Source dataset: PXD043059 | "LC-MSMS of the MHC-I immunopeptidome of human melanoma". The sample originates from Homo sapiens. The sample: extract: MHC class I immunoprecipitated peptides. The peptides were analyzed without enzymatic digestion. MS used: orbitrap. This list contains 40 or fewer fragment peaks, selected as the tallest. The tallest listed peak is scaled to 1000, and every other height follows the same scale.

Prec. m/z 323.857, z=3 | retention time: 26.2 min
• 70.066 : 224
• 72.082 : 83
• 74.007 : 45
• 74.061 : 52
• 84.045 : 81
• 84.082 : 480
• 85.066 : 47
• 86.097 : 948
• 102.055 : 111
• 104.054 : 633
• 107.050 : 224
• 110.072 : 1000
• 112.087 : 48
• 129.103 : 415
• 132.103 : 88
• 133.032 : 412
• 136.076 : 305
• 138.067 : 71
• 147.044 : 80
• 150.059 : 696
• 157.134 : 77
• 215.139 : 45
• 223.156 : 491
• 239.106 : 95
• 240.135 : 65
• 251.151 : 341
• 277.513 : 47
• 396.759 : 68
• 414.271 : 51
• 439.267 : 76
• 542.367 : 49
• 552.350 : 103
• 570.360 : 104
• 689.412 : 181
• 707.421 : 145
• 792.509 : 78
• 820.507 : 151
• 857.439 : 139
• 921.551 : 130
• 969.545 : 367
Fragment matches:
150.059: y1
251.151: b2
707.421: b6
820.507: b7
689.412: b6-H2O
223.156: a2
792.509: a7
84.045: E-H2O immonium
84.082: K-NH3 immonium
86.097: L/I immonium
102.055: E immonium
104.054: M immonium
110.072: H immonium
Suggested sequence: HIKEKALM (90%)
Chemical formula: C43H76N12O11S; Matched intensity: 60%; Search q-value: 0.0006; Protein: Armadillo repeat-containing X-linked protein 2 (ARMCX2, Q7L311); Residues: 443-450; Precursor neutral mass: 968.549 Da; Residues whose order the peaks leave open: H1-I2, K3-A6